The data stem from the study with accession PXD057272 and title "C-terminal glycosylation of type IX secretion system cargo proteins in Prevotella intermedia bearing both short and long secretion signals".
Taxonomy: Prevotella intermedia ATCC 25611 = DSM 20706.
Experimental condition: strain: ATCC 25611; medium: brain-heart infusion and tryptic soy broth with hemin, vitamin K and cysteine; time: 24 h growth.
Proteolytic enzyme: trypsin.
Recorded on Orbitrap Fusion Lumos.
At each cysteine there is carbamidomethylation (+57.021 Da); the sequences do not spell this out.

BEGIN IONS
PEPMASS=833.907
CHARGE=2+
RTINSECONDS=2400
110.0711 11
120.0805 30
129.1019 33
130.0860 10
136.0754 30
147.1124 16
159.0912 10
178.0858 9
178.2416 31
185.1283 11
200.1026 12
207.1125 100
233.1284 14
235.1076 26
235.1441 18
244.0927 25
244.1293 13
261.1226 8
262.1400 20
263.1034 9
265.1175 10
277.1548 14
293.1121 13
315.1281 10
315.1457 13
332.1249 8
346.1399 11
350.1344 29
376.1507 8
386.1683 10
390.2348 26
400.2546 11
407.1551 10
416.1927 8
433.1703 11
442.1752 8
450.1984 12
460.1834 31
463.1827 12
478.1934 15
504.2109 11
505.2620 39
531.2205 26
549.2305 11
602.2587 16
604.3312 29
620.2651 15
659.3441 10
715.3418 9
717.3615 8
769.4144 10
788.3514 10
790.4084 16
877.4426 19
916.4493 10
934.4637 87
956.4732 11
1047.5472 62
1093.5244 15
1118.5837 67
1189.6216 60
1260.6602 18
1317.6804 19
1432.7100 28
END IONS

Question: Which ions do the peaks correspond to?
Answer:
y1 147.1124
y2 262.1400
y3 390.2348
y4 505.2620
y5 604.3312
y6 790.4084
y7 877.4426
y8 934.4637
y9 1047.5472
y10 1118.5837
y11 1189.6216
y12 1260.6602
y13 1317.6804
y13++ 659.3441
y14 1432.7100
b2 235.1076
b3 350.1344
b4 407.1551
b5 478.1934
b6 549.2305
b7 620.2651
y1-H2O 129.1019
y1-NH3 130.0860
y2-H2O 244.1293
y8-H2O 916.4493
b3-H2O 332.1249
b5-H2O 460.1834
b6-H2O 531.2205
b7-H2O 602.2587
b8-H2O 715.3418
a2 207.1125
a5 450.1984
int. AL 185.1283
int. GAA 200.1026
int. DGA 244.0927
int. FD 263.1034
int. DGAA 315.1281
immonium F 120.0805
immonium W 159.0912

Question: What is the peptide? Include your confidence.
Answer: SFDGAAALGSWVDKDK (0.99)

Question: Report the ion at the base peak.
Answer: What appears at m/z 207.1125 is a2, namely the first 2 residues (SF), charge 1+, minus CO.

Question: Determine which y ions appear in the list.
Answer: y1, y2, y3, y4, y5, y6, y7, y8, y9, y10, y11, y12, y13 and y14.

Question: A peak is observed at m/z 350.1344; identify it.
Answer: m/z 350.1344: b3, the first 3 residues (SFD), charge 1+.